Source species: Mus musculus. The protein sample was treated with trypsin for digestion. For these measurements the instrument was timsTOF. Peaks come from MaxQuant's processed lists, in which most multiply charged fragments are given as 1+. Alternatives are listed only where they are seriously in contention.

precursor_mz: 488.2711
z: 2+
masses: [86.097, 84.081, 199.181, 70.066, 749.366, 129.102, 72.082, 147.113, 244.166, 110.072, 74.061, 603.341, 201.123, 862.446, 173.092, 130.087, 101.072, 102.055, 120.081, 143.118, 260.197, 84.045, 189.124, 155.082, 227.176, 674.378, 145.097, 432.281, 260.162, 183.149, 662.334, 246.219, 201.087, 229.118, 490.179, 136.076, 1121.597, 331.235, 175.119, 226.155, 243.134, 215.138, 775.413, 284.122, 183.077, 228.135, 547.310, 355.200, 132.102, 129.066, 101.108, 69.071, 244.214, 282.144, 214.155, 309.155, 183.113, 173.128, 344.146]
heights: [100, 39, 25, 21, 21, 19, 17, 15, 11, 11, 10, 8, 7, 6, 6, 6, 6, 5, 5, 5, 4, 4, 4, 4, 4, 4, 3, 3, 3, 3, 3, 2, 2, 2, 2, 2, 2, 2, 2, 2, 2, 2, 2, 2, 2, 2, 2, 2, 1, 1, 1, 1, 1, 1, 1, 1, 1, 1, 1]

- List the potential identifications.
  {"ILSDDTALK": "99%"}

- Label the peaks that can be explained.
  74.061 -> imm T; 84.081 -> imm K-17; 86.097 -> imm L/I; 101.108 -> imm K; 129.102 -> y1-18; 130.087 -> y1-17; 145.097 -> internal-TA-28; 147.113 -> y1; 155.082 -> internal-TA-18; 173.092 -> internal-TA; 173.128 -> internal-LS-28; 183.113 -> internal-LS-18; 199.181 -> a2; 201.123 -> internal-LS; 227.176 -> b2; 260.197 -> y2; 331.235 -> y3; 432.281 -> y4; 547.310 -> y5; 662.334 -> y6; 749.366 -> y7; 862.446 -> y8

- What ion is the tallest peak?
  The signal at m/z 86.097 corresponds to imm L/I, namely the immonium ion of leucine or isoleucine.

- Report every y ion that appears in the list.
  y1, y2, y3, y4, y5, y6, y7 and y8.

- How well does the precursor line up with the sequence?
  Theoretical m/z 488.2715; mass error -0.8 ppm.

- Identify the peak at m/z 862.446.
  It is y8 at m/z 862.446: the last 8 residues (LSDDTALK), charge 1+.